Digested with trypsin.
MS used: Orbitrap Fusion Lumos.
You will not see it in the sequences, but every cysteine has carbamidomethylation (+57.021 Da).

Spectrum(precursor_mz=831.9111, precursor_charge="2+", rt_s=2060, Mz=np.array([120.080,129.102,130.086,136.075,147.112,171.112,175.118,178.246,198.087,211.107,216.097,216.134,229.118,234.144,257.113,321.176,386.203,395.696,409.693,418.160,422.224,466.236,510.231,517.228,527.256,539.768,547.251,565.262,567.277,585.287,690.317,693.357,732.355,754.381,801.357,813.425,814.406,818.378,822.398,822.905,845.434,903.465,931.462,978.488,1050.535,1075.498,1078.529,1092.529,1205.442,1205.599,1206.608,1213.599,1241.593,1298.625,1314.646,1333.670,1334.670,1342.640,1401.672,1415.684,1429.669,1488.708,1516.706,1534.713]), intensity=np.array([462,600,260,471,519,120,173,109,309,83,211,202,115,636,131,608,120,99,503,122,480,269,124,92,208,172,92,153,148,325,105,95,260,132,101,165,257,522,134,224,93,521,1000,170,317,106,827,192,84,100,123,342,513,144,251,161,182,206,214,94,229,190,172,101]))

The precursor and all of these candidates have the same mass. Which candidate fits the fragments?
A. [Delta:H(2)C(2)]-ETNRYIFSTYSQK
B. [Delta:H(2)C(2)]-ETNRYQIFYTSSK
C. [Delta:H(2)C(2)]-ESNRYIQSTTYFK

B, namely [Delta:H(2)C(2)]-ETNRYQIFYTSSK.

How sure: 85%
Peak identities: [(120.08, "Imm-F"), (129.10, "y1-H2O+"), (130.09, "y1-NH3+"), (136.08, "Imm-Y"), (147.11, "y1+"), (198.09, "internal-TN-H2O"), (216.10, "internal-TN"), (216.13, "y2-H2O+"), (229.12, "a2+"), (234.14, "y2+"), (257.11, "b2+"), (321.18, "y3+"), (409.69, "b6++"), (422.22, "y4+"), (466.24, "b7++"), (510.23, "b4-NH3+"), (527.26, "b4+"), (539.77, "b8++"), (567.28, "y5-H2O+"), (585.29, "y5+"), (690.32, "b5+"), (732.36, "y6+"), (754.38, "y12++"), (801.36, "b6-NH3+"), (818.38, "b6+"), (822.91, "prec-H2O++"), (845.43, "y7+"), (903.47, "a7+"), (931.46, "b7+"), (1050.54, "a8+"), (1078.53, "b8+"), (1213.60, "a9+"), (1241.59, "b9+"), (1314.65, "a10+"), (1342.64, "b10+"), (1401.67, "a11+"), (1429.67, "b11+"), (1488.71, "a12+"), (1516.71, "b12+")]